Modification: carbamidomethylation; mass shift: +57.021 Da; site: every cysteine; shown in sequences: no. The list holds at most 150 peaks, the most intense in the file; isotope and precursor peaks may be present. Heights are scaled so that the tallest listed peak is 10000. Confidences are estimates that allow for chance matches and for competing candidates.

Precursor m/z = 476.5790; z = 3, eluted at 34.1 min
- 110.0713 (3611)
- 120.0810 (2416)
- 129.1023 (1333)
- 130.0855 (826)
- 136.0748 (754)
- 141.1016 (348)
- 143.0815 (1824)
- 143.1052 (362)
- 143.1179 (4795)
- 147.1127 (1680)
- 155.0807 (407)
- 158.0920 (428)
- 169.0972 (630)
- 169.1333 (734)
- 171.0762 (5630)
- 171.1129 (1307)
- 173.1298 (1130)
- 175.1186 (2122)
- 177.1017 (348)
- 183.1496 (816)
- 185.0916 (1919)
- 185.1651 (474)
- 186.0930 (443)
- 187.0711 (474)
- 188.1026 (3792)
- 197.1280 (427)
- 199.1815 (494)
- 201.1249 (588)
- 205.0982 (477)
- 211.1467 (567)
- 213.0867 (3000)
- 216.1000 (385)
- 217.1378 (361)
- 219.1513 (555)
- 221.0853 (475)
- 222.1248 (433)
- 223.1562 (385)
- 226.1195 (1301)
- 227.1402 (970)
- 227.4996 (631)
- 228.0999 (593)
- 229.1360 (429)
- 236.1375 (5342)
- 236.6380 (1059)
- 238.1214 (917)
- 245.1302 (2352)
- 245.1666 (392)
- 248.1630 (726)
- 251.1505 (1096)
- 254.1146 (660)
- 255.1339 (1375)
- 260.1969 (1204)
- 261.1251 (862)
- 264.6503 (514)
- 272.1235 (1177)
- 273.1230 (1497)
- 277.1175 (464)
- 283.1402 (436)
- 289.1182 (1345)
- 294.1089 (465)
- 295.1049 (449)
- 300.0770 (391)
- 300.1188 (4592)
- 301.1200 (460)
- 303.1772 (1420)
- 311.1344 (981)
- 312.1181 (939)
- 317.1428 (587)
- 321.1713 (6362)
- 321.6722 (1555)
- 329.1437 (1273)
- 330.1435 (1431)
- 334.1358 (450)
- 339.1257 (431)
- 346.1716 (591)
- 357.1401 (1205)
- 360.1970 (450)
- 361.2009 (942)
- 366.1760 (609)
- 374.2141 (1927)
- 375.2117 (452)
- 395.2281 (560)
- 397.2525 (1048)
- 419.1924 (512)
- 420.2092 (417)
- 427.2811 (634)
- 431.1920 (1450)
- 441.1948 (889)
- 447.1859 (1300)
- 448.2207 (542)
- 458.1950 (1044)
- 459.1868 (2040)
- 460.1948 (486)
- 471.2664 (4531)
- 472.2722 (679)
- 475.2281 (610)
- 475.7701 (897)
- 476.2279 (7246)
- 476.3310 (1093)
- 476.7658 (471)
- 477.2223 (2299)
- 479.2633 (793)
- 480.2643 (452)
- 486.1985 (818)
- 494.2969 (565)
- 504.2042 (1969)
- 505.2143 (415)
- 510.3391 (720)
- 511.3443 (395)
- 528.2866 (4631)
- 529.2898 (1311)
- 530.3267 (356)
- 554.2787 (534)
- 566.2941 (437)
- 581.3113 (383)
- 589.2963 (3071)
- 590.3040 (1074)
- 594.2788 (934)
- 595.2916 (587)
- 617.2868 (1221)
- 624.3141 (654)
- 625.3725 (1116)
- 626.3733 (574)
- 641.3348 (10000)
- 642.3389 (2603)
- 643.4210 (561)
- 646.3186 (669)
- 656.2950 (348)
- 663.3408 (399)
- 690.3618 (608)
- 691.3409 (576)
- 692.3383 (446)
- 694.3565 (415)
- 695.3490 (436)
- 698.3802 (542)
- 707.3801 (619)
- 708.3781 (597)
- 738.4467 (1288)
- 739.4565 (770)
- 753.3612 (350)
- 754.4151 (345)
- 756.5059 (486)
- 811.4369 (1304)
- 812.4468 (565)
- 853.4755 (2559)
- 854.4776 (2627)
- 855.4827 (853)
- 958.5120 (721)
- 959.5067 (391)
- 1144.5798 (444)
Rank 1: GIP(ox)GEFGLP(ox)GPAGAR (85%)
Modifications: oxidation on P3 and oxidation on P9 | Cleavages seen: 11 of 14 | Source protein: Collagen alpha-2(I) chain (COL1A2, P02465) | Position in protein: 572-586 | Organism: Bos taurus
What each peak is: 120.0810 is immonium F, 143.1179 is a2, 158.0920 is y1-NH3, 171.1129 is b2, 175.1186 is y1, 226.1195 is GPA internal, 236.1375 is y5++, 236.6380 is y5++ M+1, 264.6503 is y6++, 283.1402 is GPAG internal, 300.1188 is P(ox)GE internal, 301.1200 is P(ox)GE internal M+1, 303.1772 is y3, 321.1713 is y7++, 321.6722 is y7++ M+1, 374.2141 is y4, 447.1859 is P(ox)GEF internal, 471.2664 is y5, 472.2722 is y5 M+1, 504.2042 is P(ox)GEFG internal, 528.2866 is y6, 529.2898 is y6 M+1, 589.2963 is a6, 590.3040 is a6 M+1, 617.2868 is b6, 624.3141 is y7-NH3, 641.3348 is y7, 642.3389 is y7 M+1, 656.2950 is b7-H2O, 754.4151 is y8, 811.4369 is y9, 812.4468 is y9 M+1, 958.5120 is y10, 959.5067 is y10 M+1, 1144.5798 is y12

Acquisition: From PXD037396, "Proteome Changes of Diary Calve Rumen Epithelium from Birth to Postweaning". The origin of the sample is Bos taurus. Recorded for this sample: strain: Holstein; material: rumen epithelium. Digestion protease: trypsin. MS/MS on Q Exactive HF, fragmentation by HCD.